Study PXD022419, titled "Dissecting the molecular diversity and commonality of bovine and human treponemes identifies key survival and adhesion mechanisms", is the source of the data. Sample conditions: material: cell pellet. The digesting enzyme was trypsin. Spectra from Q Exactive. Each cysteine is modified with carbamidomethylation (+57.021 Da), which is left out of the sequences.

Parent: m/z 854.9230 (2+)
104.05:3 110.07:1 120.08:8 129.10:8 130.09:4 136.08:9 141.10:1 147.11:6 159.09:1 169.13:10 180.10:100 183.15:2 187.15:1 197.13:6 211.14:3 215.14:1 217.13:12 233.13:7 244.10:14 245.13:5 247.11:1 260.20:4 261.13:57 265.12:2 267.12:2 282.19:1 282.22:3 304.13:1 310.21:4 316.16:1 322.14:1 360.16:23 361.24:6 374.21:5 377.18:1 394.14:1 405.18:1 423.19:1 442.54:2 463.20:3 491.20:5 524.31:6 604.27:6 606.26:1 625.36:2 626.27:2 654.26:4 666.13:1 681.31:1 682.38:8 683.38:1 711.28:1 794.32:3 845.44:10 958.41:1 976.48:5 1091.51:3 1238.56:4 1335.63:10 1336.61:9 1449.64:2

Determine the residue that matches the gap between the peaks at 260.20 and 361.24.
Delta = 101.04; match: threonine (T) (residue mass 101.05).

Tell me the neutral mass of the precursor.
Computed: 1707.831 Da. Method: (m/z − 1.00728) × 2.

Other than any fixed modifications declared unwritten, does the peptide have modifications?
Yes. Mods: oxidation on M2.

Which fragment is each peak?
y1 147.11
y2 260.20
y3 361.24
y4 524.31
y5 625.36
y6 682.38
y7 845.44
y8 976.48
y9 1091.51
y10 1238.56
y11 1335.63
b2 261.13
b3 374.21
b12 1449.64
y1-H2O 129.10
y1-NH3 130.09
b2-CH4SO 197.13
b3-CH4SO 310.21
a2 233.13
internal YGT-H2O 304.13
internal YGT 322.14
internal PFD 360.16
internal FDM 394.14
internal GTYT 423.19
internal PFDM 491.20
internal PFDMY 654.26
immonium M 104.05
immonium F 120.08
immonium Y 136.08

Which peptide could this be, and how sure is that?
IM[Oxidation]LPFDMYGTYTLK
Certainty: 0.99

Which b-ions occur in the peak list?
b2, b3 and b12.

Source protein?
V-type ATP synthase alpha chain (atpA, A0A0B7GVM1, Treponema phagedenis), residues 151 to 164.

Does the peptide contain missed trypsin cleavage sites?
No missed sites.

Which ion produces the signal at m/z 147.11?
For m/z 147.11, the assignment is y1: the last residue (K), charge 1+.